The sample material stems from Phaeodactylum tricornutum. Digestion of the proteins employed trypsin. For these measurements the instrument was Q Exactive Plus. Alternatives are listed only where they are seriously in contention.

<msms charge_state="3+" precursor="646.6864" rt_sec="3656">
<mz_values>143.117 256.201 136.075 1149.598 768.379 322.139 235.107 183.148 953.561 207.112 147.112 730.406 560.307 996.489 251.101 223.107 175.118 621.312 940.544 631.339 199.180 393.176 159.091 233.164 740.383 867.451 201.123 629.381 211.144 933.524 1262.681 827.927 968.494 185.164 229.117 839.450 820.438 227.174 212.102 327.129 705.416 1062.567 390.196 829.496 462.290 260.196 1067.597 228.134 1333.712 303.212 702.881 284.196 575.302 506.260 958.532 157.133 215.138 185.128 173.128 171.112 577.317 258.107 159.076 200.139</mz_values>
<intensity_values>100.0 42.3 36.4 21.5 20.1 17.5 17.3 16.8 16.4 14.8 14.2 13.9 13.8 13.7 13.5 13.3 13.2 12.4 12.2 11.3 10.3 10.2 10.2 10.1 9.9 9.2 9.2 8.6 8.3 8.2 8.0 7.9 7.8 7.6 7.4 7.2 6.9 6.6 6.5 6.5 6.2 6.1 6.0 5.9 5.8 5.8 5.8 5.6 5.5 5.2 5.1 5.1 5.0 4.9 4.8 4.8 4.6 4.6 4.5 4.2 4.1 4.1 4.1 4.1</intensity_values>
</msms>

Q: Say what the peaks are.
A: y1 (147.112) | y2 (260.196) | y4 (462.290) | y5 (577.317) | y6 (705.416) | y7 (820.438) | y8 (933.524) | y9 (1062.567) | y10 (1149.598) | y10++ (575.302) | y11 (1262.681) | y12 (1333.712) | y13++ (702.881) | y15++ (827.927) | b1 (171.112) | b2 (284.196) | a1 (143.117) | a2 (256.201) | int(AL-CO) (157.133) | int(LS-CO) (173.128) | int(AL) (185.128) | int(LS) (201.123) | int(YA-CO) (207.112) | int(TL) (215.138) | int(SY-CO) (223.107) | int(LD) (229.117) | int(YA) (235.107) | int(SY) (251.101) | int(SYA) (322.139) | int(SYAA) (393.176) | imm(Y) (136.075)

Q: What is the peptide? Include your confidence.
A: (cam)-ILSYAALSELDKDTTLK - high, 85%

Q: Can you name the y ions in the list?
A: y1, y2, y4, y5, y6, y7, y8, y9, y10, y11, y12, y13 and y15.

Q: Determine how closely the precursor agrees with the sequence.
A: From the calculated m/z, 646.6859, an error of +0.8 ppm follows.